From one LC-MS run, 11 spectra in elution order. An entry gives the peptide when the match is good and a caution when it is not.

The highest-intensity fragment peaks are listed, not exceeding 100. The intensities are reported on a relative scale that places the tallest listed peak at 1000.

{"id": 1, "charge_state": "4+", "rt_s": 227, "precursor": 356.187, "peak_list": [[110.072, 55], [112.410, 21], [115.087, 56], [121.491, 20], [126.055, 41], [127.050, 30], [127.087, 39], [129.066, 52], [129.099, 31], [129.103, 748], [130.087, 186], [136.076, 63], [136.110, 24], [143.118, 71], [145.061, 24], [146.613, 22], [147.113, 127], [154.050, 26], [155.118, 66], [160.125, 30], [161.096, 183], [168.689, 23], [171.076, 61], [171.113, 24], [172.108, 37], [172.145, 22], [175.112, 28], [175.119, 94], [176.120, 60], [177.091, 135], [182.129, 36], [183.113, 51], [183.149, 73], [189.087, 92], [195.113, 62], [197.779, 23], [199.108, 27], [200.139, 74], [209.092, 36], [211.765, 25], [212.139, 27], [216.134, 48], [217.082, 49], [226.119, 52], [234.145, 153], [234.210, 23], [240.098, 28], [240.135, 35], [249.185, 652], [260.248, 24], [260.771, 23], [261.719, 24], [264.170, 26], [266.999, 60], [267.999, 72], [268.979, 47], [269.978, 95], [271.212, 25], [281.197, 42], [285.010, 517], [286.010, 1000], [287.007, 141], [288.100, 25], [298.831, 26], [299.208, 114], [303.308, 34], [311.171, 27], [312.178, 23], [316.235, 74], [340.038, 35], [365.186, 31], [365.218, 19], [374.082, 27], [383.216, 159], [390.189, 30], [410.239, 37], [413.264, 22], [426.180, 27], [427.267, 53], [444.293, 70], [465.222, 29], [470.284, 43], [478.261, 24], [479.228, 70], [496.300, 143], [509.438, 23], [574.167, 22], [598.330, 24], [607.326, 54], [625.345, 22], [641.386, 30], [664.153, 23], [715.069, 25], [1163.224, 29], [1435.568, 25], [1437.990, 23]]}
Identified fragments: 147.113 y1; 234.145 y2; 365.186 y3; 479.228 y4; 607.326 y5; 390.189 y7++; 200.139 b2; 299.208 b3; 427.267 b4; 129.103 y1-H2O; 130.087 y1-NH3; 216.134 y2-H2O; 182.129 b2-H2O; 183.113 b2-NH3; 281.197 b3-H2O; 410.239 b4-NH3; 172.145 a2; 271.212 a3
Match: KAVQQSGDKNMSK at M+1 (confidence 99%)
Calculated mass: 1419.7140 Da
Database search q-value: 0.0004

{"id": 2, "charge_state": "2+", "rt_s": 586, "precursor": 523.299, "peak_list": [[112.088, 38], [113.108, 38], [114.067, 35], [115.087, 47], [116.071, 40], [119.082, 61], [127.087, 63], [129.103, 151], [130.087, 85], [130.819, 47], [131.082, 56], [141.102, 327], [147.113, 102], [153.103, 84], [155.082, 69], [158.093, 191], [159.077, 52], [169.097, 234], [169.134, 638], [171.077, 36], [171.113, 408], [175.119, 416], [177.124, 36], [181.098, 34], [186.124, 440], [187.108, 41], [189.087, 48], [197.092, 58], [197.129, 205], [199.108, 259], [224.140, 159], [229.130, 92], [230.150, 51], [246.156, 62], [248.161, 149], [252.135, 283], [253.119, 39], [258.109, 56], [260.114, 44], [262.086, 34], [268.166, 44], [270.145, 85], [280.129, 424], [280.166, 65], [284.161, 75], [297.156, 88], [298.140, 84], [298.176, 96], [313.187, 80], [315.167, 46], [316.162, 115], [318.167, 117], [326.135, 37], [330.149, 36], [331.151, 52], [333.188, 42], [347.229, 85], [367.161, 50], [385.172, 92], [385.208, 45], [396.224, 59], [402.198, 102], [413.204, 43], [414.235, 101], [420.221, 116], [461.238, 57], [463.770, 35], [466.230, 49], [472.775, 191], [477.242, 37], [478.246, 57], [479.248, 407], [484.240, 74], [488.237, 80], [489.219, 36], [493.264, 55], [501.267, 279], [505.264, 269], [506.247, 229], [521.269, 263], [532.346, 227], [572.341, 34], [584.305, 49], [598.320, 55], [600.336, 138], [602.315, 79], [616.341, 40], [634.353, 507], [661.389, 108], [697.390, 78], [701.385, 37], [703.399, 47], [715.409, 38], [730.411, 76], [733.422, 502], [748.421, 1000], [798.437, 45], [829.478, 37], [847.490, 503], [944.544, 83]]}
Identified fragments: 147.113 y1; 248.161 y2; 347.229 y3; 532.346 y4; 661.389 y5; 748.421 y6; 847.490 y7; 944.544 y8; 472.775 y8++; 199.108 b2; 298.176 b3; 385.208 b4; 798.437 b7; 129.103 y1-H2O; 130.087 y1-NH3; 230.150 y2-H2O; 730.411 y6-H2O; 829.478 y7-H2O; 463.770 y8-H2O++; 181.098 b2-H2O; 280.166 b3-H2O; 171.113 a2; 284.161 internal-PVS; 396.224 internal-EK[Carbamidomethyl]V-H2O; 402.198 internal-SEK[Carbamidomethyl]; 413.204 internal-PVSE; 414.235 internal-EK[Carbamidomethyl]V; 501.267 internal-VSEK[Carbamidomethyl]; 598.320 internal-PVSEK[Carbamidomethyl]; 697.390 internal-PVSEK[Carbamidomethyl]V
Match: TPVSEK[Carbamidomethyl]VTK (confidence 75%)

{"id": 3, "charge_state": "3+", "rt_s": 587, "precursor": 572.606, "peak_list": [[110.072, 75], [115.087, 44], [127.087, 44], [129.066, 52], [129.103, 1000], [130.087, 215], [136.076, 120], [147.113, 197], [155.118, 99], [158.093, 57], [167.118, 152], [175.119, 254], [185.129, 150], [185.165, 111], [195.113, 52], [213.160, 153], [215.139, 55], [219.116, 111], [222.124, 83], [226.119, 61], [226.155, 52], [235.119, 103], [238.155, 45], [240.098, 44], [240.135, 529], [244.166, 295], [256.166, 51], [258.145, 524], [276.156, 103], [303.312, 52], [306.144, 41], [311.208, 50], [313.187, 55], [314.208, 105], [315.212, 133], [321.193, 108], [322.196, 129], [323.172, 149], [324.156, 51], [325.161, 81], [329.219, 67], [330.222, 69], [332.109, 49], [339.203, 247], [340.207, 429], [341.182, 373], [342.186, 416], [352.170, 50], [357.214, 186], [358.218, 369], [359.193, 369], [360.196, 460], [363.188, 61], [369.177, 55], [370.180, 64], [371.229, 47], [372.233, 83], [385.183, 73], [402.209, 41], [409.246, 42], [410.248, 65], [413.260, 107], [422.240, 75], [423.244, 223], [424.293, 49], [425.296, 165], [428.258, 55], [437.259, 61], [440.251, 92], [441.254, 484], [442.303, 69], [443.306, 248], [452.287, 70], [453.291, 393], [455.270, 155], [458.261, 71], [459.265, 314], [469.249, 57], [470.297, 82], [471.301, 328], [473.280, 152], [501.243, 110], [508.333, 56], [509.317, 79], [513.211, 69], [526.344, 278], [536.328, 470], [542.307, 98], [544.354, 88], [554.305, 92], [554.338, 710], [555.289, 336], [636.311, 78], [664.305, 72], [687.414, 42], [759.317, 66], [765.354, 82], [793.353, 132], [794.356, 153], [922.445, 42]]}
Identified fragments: 147.113 y1; 276.156 y2; 363.188 y3; 158.093 b3++; 501.243 b5; 664.305 b6; 793.353 b7; 129.103 y1-H2O; 130.087 y1-NH3; 258.145 y2-H2O; 636.311 a6; 765.354 a7; 136.076 imm. Y; 794.356 b7 M+1
Match: SRAEGYEKTDDVSEK at M+2 (confidence 80%)

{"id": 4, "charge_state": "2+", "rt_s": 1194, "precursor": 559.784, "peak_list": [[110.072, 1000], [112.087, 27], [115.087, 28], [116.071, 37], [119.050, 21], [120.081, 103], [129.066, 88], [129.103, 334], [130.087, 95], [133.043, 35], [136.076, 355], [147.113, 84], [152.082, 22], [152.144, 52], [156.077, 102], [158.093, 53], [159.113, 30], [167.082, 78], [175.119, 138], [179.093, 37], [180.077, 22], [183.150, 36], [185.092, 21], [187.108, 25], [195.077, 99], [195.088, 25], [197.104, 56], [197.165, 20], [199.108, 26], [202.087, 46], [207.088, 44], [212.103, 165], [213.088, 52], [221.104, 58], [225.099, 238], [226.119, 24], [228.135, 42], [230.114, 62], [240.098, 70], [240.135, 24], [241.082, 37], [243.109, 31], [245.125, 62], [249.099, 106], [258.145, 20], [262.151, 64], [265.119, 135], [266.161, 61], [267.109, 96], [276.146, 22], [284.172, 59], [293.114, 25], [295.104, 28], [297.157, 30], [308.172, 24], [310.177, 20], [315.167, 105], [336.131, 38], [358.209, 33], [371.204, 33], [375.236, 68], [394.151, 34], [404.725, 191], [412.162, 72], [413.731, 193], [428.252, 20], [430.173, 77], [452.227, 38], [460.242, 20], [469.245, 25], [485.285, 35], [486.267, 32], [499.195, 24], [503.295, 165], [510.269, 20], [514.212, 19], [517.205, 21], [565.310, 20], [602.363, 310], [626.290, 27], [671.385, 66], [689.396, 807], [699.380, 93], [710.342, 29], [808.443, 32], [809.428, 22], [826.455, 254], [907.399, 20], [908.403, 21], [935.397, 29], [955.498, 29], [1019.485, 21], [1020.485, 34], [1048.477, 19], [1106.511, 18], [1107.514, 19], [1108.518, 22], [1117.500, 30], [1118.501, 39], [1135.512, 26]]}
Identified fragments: 175.119 y1; 262.151 y2; 375.236 y3; 503.295 y4; 602.363 y5; 689.396 y6; 826.455 y7; 413.731 y7++; 955.498 y8; 293.114 b2; 430.173 b3; 517.205 b4; 158.093 y1-NH3; 245.125 y2-NH3; 358.209 y3-NH3; 485.285 y4-H2O; 486.267 y4-NH3; 671.385 y6-H2O; 808.443 y7-H2O; 809.428 y7-NH3; 404.725 y7-H2O++; 469.245 y8-H2O++; 412.162 b3-H2O; 499.195 b4-H2O; 265.119 a2; 159.113 internal-SV-CO; 187.108 internal-SV; 197.104 internal-HS-CO; 207.088 internal-HS-H2O; 225.099 internal-HS; 228.135 internal-VQ; 249.099 internal-EH-H2O; 267.109 internal-EH; 297.157 internal-SVQ-H2O; 315.167 internal-SVQ; 428.252 internal-SVQI; 452.227 internal-HSVQ; 110.072 imm. H; 112.087 imm. R-NH3; 136.076 imm. Y
Match: YEHSVQISR (confidence 99%)
Calculated mass: 1117.5516 Da
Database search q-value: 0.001
Peptide ends: one end was not made by the enzyme

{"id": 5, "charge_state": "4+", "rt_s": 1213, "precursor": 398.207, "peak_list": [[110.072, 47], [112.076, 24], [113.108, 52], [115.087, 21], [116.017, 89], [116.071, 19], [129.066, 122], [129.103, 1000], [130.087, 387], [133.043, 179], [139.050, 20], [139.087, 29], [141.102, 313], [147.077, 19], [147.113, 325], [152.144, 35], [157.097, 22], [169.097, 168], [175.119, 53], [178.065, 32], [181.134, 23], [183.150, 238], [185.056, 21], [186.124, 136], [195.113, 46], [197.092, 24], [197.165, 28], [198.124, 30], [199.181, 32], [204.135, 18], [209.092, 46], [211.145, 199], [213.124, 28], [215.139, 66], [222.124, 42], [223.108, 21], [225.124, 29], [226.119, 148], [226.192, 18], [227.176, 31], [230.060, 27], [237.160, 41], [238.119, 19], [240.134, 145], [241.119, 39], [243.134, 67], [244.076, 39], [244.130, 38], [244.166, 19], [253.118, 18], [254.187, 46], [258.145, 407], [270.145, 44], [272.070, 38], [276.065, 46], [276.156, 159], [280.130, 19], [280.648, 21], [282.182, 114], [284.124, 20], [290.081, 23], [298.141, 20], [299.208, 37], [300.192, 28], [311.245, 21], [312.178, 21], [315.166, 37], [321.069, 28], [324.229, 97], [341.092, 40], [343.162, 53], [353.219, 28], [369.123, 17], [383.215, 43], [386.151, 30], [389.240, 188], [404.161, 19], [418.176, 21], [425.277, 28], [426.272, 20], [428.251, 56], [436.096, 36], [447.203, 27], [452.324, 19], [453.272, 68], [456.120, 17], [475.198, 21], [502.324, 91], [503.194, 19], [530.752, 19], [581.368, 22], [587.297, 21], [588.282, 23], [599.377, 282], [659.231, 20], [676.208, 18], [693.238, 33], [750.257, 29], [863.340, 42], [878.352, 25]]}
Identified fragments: 147.113 y1; 276.156 y2; 389.240 y3; 502.324 y4; 599.377 y5; 300.192 y5++; 299.208 b2; 428.251 b3; 588.282 b4; 863.340 b6; 129.103 y1-H2O; 130.087 y1-NH3; 258.145 y2-H2O; 581.368 y5-H2O; 282.182 b2-NH3; 141.102 b2-H2O++; 324.229 internal-PLL; 404.161 internal-C[Carbamidomethyl]DK; 418.176 internal-KEC[Carbamidomethyl]; 436.096 internal-C[Carbamidomethyl]C[Carbamidomethyl]D; 452.324 internal-KPLL; 453.272 internal-PLLE; 133.043 imm. C(cam)
Match: [Carbamidomethyl]-LKEC[Carbamidomethyl]C[Carbamidomethyl]DKPLLEK (confidence 55%); else LK[Carbamidomethyl]EC[Carbamidomethyl]C[Carbamidomethyl]DKPLLEK (confidence 20%)

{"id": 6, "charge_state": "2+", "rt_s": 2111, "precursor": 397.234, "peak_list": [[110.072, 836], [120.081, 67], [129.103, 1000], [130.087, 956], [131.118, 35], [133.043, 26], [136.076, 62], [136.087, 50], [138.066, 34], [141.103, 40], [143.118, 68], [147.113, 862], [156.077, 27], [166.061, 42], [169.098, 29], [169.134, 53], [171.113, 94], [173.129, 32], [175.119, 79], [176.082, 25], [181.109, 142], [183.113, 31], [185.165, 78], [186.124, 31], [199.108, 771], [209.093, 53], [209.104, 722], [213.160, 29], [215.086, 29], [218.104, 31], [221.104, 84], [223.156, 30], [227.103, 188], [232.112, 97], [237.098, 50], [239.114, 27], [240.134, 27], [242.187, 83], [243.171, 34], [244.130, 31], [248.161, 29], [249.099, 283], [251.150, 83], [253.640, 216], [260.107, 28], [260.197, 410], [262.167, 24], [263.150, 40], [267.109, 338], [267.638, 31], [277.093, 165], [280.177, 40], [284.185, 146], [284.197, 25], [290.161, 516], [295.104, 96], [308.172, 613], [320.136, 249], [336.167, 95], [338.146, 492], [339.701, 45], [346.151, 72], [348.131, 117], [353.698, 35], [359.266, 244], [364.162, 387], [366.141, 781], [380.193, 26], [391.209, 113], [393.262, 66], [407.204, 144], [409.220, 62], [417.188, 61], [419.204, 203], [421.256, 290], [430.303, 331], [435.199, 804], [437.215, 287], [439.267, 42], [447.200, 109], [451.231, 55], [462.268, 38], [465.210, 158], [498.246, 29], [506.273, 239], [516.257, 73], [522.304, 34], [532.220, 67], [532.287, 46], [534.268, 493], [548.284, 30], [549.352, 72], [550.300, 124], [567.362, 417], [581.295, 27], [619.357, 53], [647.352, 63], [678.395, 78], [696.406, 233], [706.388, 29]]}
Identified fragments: 147.113 y1; 260.197 y2; 359.266 y3; 430.303 y4; 567.362 y5; 284.185 y5++; 696.406 y6; 227.103 b2; 364.162 b3; 435.199 b4; 218.104 b4++; 534.268 b5; 267.638 b5++; 647.352 b6; 129.103 y1-H2O; 130.087 y1-NH3; 242.187 y2-H2O; 243.171 y2-NH3; 678.395 y6-H2O; 339.701 y6-H2O++; 209.093 b2-H2O; 346.151 b3-H2O; 417.188 b4-H2O; 516.257 b5-H2O; 199.108 a2; 336.167 a3; 407.204 a4; 506.273 a5; 619.357 a6; 143.118 internal-AV-CO; 171.113 internal-AV; 181.109 internal-HA-CO; 185.165 internal-VL-CO; 209.104 internal-HA; 213.160 internal-VL; 239.114 internal-EH-CO; 249.099 internal-EH-H2O; 267.109 internal-EH; 284.197 internal-AVL; 308.172 internal-HAV; 320.136 internal-EHA-H2O; 338.146 internal-EHA; 421.256 internal-HAVL; 437.215 internal-EHAV; 110.072 imm. H
Match: PEHAVLK (confidence 99%)
Calculated mass: 792.4494 Da
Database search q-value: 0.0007
Peptide ends: one end was not made by the enzyme

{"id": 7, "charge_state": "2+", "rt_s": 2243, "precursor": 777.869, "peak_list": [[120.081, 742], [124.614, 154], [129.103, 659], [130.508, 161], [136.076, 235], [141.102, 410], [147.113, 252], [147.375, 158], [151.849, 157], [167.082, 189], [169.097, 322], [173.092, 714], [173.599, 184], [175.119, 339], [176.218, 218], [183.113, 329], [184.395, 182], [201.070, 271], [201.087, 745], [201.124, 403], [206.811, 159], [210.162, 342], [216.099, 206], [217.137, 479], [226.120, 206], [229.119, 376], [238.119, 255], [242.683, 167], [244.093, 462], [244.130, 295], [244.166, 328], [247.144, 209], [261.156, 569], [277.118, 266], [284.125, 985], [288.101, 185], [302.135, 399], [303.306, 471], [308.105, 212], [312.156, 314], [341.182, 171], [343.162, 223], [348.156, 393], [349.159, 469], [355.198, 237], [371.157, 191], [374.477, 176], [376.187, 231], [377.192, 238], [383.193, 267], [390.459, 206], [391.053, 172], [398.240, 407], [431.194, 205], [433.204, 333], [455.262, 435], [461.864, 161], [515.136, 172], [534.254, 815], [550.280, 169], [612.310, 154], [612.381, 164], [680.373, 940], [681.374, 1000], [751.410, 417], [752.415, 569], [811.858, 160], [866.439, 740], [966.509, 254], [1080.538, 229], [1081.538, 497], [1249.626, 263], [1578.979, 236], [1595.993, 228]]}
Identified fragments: 147.113 y1; 244.166 y2; 398.240 y4; 455.262 y5; 680.373 y8; 751.410 y9; 866.439 y10; 1080.538 y12; 129.103 y1-H2O; 201.070 b2-H2O; 288.101 b3-H2O; 681.374 y8 M+1; 752.415 y9 M+1; 1081.538 y12 M+1
Match: MSSPADVDAPGAGPGPK at M+1 (confidence 99%)
Calculated mass: 1552.7192 Da
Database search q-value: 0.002

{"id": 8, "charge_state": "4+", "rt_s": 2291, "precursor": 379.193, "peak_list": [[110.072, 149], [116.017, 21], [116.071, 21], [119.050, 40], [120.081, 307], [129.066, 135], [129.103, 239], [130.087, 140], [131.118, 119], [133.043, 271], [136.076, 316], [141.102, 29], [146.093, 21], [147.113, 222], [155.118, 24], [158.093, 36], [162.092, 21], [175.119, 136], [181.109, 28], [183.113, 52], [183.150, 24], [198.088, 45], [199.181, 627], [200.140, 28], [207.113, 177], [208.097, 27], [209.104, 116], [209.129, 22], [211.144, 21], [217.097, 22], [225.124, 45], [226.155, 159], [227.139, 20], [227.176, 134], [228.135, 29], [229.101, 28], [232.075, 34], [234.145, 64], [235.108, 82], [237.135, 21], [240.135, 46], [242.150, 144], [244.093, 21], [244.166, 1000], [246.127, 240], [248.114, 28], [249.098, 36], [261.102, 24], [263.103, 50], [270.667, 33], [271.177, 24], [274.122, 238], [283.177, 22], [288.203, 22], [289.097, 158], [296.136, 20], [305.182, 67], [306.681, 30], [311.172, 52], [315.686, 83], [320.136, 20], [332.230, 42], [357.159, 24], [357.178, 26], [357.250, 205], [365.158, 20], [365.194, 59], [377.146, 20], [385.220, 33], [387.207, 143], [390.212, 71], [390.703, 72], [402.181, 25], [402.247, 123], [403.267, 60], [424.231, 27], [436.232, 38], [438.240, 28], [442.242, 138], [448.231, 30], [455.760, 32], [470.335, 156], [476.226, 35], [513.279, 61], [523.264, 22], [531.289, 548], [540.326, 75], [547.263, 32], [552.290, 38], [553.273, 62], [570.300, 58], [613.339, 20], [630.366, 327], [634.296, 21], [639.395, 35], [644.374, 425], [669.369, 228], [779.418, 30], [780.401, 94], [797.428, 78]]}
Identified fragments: 147.113 y1; 332.230 y2; 403.267 y3; 540.326 y4; 270.667 y4++; 639.395 y5; 263.103 b2; 377.146 b3; 129.103 y1-H2O; 130.087 y1-NH3; 385.220 y6-NH3++; 235.108 a2; 110.072 imm. H; 120.081 imm. F; 136.076 imm. Y
Match: FDNTYSFVHAK[Carbamidomethyl]K (confidence 75%)

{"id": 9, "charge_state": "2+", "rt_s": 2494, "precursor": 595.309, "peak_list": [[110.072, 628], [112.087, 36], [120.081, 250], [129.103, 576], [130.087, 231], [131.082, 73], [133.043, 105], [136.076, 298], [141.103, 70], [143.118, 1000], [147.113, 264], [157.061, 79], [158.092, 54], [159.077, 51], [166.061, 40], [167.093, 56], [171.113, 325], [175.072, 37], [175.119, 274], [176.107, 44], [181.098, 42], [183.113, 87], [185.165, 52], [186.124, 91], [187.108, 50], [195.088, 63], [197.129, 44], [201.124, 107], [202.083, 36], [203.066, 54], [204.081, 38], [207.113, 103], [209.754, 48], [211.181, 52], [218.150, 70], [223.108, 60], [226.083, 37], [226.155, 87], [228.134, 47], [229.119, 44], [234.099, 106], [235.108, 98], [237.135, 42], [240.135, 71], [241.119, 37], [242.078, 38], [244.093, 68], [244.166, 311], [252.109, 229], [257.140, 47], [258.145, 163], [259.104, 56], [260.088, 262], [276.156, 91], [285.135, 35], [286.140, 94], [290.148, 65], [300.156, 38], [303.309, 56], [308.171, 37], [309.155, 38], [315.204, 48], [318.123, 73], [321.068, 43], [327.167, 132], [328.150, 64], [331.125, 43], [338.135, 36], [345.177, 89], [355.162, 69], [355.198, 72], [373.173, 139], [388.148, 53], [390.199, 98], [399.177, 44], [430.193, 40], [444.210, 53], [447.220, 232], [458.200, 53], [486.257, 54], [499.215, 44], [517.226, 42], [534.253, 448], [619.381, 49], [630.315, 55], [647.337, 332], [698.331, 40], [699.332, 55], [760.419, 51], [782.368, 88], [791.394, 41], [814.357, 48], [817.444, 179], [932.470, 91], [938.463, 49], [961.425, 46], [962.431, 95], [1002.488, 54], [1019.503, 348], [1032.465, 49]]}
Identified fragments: 147.113 y1; 276.156 y2; 390.199 y3; 447.220 y4; 534.253 y5; 647.337 y6; 760.419 y7; 817.444 y8; 932.470 y9; 1019.503 y10; 171.113 b2; 258.145 b3; 373.173 b4; 430.193 b5; 129.103 y1-H2O; 130.087 y1-NH3; 517.226 y5-NH3; 630.315 y6-NH3; 240.135 b3-H2O; 355.162 b4-H2O; 143.118 a2; 345.177 a4; 242.078 internal-SDG-H2O; 259.104 internal-SGN; 260.088 internal-SDG; 286.140 internal-DGL; 388.148 internal-SGNE
Match: AVSDGLLSGNEK (confidence 99%)
Calculated mass: 1188.5986 Da
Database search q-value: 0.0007
Peptide ends: one end was not made by the enzyme

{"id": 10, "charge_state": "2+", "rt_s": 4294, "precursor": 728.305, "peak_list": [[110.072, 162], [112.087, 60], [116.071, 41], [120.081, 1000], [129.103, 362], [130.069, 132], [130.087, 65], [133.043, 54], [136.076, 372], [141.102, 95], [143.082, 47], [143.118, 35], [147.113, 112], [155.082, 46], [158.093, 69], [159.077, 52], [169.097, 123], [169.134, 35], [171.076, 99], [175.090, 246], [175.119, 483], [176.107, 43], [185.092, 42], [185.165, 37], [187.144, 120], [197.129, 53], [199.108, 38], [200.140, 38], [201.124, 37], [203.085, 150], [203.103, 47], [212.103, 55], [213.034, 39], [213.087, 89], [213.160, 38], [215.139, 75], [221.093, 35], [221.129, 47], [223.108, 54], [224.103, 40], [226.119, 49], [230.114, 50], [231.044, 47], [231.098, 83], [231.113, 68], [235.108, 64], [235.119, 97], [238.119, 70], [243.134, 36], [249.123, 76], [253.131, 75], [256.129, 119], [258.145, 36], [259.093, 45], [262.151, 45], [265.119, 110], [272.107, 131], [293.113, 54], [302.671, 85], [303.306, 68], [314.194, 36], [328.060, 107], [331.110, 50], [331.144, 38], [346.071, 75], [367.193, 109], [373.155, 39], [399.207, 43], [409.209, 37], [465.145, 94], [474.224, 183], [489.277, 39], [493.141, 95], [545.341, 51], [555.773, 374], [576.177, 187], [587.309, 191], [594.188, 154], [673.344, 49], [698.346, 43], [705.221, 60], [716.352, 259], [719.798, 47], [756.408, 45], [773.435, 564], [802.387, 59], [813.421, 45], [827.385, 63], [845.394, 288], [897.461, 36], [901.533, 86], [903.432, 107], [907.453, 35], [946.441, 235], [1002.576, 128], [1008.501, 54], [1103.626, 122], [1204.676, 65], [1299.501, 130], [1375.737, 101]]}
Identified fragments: 175.119 y1; 367.193 y5++; 555.773 y8++; 231.044 b2; 346.071 b3; 493.141 b4; 594.188 b5; 158.093 y1-NH3; 314.194 y2-NH3; 474.224 y3-NH3; 587.309 y4-NH3; 716.352 y5-NH3; 845.394 y6-NH3; 946.441 y7-NH3; 213.034 b2-H2O; 328.060 b3-H2O; 576.177 b5-H2O; 705.221 b6-H2O; 465.145 a4; 719.798 prec-NH3++; 112.087 imm. R-NH3; 120.081 imm. F; 133.043 imm. C(cam)
Match: C[Pyro-carbamidomethyl]SDFTEEIC[Carbamidomethyl]RR (confidence 75%)

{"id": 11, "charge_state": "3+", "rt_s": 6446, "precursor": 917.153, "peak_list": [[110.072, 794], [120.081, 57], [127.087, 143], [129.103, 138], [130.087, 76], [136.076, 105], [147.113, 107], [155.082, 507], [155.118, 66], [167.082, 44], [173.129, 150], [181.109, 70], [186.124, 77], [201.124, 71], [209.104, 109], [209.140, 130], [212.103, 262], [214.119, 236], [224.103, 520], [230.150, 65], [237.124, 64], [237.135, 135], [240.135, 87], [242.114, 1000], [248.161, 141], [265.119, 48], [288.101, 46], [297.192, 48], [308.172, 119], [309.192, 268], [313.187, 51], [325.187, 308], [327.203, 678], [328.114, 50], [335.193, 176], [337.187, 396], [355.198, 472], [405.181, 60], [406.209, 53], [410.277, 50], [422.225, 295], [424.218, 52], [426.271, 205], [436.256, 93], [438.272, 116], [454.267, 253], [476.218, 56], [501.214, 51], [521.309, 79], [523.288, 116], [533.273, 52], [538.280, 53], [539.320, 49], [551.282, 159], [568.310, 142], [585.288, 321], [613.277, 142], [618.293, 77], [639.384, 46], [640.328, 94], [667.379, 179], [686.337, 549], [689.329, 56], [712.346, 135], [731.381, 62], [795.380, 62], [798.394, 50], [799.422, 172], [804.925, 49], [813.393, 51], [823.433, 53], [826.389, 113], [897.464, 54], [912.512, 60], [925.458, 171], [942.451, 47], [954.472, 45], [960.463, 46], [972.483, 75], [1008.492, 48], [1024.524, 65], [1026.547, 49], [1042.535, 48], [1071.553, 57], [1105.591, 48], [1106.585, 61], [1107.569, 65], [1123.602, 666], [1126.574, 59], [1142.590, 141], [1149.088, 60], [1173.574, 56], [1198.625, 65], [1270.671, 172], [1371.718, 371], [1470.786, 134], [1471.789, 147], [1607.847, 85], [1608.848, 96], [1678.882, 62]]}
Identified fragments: 147.113 y1; 248.161 y2; 335.193 y3; 422.225 y4; 585.288 y5; 686.337 y6; 799.422 y7; 912.512 y8; 1026.547 y9; 1123.602 y10; 1270.671 y11; 1371.718 y12; 1470.786 y13; 1607.847 y14; 1678.882 y15; 155.082 b2; 242.114 b3; 355.198 b4; 454.267 b5; 568.310 b6; 667.379 b7; 972.483 b10; 1071.553 b11; 1142.590 b12; 640.328 b13++; 129.103 y1-H2O; 130.087 y1-NH3; 230.150 y2-H2O; 1105.591 y10-H2O; 224.103 b3-H2O; 337.187 b4-H2O; 436.256 b5-H2O; 551.282 b6-NH3; 823.433 b9-H2O; 954.472 b10-H2O; 731.381 b15-H2O++; 127.087 a2; 214.119 a3; 327.203 a4; 426.271 a5; 639.384 a7; 173.129 internal-SI-CO; 181.109 internal-AH-CO; 201.124 internal-SI; 209.104 internal-AH; 209.140 internal-HV-CO; 212.103 internal-PN; 237.124 internal-TY-CO; 237.135 internal-HV; 265.119 internal-TY; 308.172 internal-VAH; 313.187 internal-VNV; 325.187 internal-PNL; 405.181 internal-VSSM; 438.272 internal-PNLI; 539.320 internal-PNLIT; 110.072 imm. H; 120.081 imm. F; 136.076 imm. Y; 1106.585 y10-H2O M+1; 1471.789 y13 M+1; 1608.848 y14 M+1
Match: PGSIVNVSSMVAHVTFPNLITYSSTK (confidence 99%)
Calculated mass: 2748.4157 Da
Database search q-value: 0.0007
Peptide ends: one end was not made by the enzyme

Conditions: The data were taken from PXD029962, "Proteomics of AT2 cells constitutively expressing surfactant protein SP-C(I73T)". organism=Mus musculus. AT2 cells isolated, proteins extracted by MPLEx, reduced, alkylated, trypsin digested, C18 desalted; nanoLC (70 cm C18) on Q Exactive HF-X, data-dependent HCD, label-free. The sample: strain: C57BL/6J; material: isolated lung alveolar type 2 cells; genotype: Sftpc I73T knock-in with Emc3 deletion in AT2 cells (I73T/CreERT;Emc3 flox/flox). The proteins underwent trypsin digestion. Fragmentation method: HCD.